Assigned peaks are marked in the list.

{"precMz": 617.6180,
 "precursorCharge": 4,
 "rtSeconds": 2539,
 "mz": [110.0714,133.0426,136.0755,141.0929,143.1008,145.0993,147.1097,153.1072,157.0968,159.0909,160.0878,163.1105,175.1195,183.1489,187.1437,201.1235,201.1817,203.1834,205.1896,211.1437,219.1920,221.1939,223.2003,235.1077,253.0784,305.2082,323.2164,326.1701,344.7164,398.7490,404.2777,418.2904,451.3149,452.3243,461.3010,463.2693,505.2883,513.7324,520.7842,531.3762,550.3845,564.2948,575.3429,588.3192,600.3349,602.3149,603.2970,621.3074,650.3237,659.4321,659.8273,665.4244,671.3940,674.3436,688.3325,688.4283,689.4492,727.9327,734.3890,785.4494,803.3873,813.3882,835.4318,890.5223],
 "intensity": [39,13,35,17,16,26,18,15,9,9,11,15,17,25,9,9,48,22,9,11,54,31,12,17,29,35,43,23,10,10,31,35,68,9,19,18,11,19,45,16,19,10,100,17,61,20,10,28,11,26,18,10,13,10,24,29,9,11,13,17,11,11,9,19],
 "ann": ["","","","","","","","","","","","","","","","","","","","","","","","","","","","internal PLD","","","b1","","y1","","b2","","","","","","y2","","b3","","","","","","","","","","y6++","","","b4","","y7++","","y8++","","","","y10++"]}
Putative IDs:
1. [iTRAQ8plex]-VGNLPLDIK[iTRAQ8plex]EDDVK[iTRAQ8plex]	very strong
Bond coverage: 9 of 13
Organism: Penaeus vannamei
Precursor neutral mass: 2466.443 Da
Residues the ladder does not order: P5-L6, K9-D12

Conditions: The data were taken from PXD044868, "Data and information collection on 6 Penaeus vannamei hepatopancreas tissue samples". The origin of the sample is Penaeus vannamei. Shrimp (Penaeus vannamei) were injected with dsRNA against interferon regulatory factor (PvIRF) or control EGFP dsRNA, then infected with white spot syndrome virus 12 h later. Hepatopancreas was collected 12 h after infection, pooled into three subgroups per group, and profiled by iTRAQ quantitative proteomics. Proteolysis: trypsin. For these measurements the instrument was Q Exactive HF.